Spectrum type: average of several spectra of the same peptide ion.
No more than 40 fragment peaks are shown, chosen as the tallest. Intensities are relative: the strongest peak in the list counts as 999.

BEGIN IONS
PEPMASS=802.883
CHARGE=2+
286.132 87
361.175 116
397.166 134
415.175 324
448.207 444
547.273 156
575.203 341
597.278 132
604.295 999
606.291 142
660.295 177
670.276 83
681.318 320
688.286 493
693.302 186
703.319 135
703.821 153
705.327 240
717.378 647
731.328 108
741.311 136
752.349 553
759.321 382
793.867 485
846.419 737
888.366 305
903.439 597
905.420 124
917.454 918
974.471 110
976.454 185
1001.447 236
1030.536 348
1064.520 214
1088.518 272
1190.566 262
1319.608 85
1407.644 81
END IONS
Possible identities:
  TPSEC[+57.0215]LAELGVSADR | 99%
Modifications: carbamidomethylation on C5; Chemical formula: C65H109N19O26S; Calculated mass: 1603.7512 Da; Share of listed intensity explained: 76%; Bond coverage: 12 of 14
Assignments: 286.132 -> b3, 361.175 -> y3, 397.166 -> b4-H2O, 415.175 -> b4, 448.207 -> y4, 547.273 -> y5, 575.203 -> b5, 604.295 -> y6, 660.295 -> a6, 670.276 -> b6-H2O, 688.286 -> b6, 703.821 -> y13++, 717.378 -> y7, 731.328 -> a7, 741.311 -> b7-H2O, 752.349 -> y14++, 759.321 -> b7, 793.867 -> parent-H2O++, 846.419 -> y8, 888.366 -> b8, 917.454 -> y9, 1001.447 -> b9, 1030.536 -> y10, 1190.566 -> y11, 1319.608 -> y12

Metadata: This sample is of Zea mays origin. The fragmentation method was CID.